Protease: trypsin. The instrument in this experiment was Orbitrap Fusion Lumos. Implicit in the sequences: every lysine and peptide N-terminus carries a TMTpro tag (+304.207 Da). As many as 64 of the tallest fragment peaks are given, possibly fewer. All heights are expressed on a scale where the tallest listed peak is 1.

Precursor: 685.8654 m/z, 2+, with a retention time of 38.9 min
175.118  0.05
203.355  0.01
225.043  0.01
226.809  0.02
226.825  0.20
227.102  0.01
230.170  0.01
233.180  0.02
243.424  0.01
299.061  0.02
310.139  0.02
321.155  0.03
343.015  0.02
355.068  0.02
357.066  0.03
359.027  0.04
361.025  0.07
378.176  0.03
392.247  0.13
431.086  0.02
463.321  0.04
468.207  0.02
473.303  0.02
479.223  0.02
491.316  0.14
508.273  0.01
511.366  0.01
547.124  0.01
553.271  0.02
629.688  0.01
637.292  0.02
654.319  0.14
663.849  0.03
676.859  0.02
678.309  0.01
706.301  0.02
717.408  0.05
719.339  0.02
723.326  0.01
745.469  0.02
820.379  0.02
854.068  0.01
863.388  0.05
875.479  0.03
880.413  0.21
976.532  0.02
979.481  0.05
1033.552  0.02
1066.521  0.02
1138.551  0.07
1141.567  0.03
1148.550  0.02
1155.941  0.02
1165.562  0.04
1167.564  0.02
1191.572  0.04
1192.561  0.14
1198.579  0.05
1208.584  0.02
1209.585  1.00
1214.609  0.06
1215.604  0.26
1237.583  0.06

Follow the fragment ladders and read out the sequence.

Precursor m/z = 685.8654, charge = 2+, neutral mass = 1369.716 Da.

y series from the C-terminal end, starting value H2O + H+ (19.018):
y1 175.118: +156.100 = R
y? 553.271: +378.153 = a stretch that the mass alone does not identify
y? 654.319: +101.048 = T
y? 880.413: +226.094 = a gap that may be E + P (this step gives no order)
y? 979.481: +99.068 = V
From the end of the y ladder to the whole peptide (MH+): 391.24 = S with the terminal +304.21

The b ladder begins at 1.007 (a proton) and is read from the N-terminus:
b1 392.247: +391.240 = S with the terminal +304.21
b2 491.316: +99.069 = V
b4 717.408: +226.092 = a gap that may be E + P (this step gives no order)
b6 875.479: +158.071 = a gap that may be A + S, or G + T (this step gives no order)
b7 976.532: +101.053 = T
b8 1033.552: +57.020 = G
Gap between the last b ion and the whole peptide (MH+, less water): 319.16 = a gap that may be R + Y (this step gives no order)

From b 875.479, y 553.271 and the neutral mass: 57.02 = G
From b 1033.552, y 175.118 and the neutral mass: 163.06 = Y

These singly charged ions give only part of the sequence: SV[226.092 Da]TGTGYR.

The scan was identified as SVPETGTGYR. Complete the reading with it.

The gap of 226.092 is PE, calculated 226.095.
The peptide's calculated mass is 1369.716 Da.

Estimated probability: 99%
Assigned peaks: y1 = 175.118, y2-NH3 = 321.155, y3-NH3 = 378.176, b1 = 392.247, a2 = 463.321, b2-H2O = 473.303, y4-NH3 = 479.223, b2 = 491.316, y5 = 553.271, y6-NH3 = 637.292, y6 = 654.319, p-H2O++ = 676.859, b4 = 717.408, y8-NH3 = 863.388, b6 = 875.479, y8 = 880.413, b7 = 976.532, y9 = 979.481, b8 = 1033.552